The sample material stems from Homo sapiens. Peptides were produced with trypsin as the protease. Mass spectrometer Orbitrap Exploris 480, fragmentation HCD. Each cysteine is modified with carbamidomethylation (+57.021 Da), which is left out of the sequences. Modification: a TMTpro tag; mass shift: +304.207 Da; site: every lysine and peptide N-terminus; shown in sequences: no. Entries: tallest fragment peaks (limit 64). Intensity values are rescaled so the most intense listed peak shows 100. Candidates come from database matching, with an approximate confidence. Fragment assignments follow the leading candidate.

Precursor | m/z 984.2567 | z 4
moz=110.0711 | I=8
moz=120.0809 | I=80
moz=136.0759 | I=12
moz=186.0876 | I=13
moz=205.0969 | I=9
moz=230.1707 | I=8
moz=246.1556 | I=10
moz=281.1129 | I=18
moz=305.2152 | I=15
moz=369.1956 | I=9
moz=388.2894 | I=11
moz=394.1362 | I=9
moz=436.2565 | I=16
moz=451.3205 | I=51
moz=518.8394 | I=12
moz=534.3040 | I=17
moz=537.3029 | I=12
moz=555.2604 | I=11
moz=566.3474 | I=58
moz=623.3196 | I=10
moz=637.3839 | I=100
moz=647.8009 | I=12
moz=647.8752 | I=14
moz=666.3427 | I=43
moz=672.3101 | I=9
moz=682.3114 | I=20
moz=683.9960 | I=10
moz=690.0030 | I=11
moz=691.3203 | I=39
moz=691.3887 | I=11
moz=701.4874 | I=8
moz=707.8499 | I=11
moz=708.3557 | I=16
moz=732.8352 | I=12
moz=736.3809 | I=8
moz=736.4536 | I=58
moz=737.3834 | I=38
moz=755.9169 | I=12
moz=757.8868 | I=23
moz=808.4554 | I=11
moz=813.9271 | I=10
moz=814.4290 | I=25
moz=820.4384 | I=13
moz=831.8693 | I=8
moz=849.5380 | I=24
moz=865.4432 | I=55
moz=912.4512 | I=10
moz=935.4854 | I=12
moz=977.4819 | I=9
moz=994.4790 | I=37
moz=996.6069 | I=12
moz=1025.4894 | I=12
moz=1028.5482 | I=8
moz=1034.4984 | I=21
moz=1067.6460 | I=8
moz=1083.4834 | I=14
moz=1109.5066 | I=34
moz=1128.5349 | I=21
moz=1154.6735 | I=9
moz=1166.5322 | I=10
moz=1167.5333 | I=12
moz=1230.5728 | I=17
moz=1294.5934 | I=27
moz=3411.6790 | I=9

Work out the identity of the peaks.
imm F 120.0809, imm Y 136.0759, GQ internal 186.0876, FG internal 205.0969, tag ion 305.2152, b1 436.2565, y1 451.3205, b2 537.3029, y2 566.3474, y3 637.3839, b3 666.3427, y4 736.4536, b4 737.3834, y5 849.5380, b5 865.4432, b6 994.4790, y6 996.6069, y7 1067.6460, b7 1109.5066, y8 1154.6735, b8 1166.5322, b8 M+1 1167.5333, b9 1294.5934

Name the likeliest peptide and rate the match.
MTEAQEDGQSTSELIGQFGVGFYSAFLVADK
Probability: 0.90
Competing matches: n/a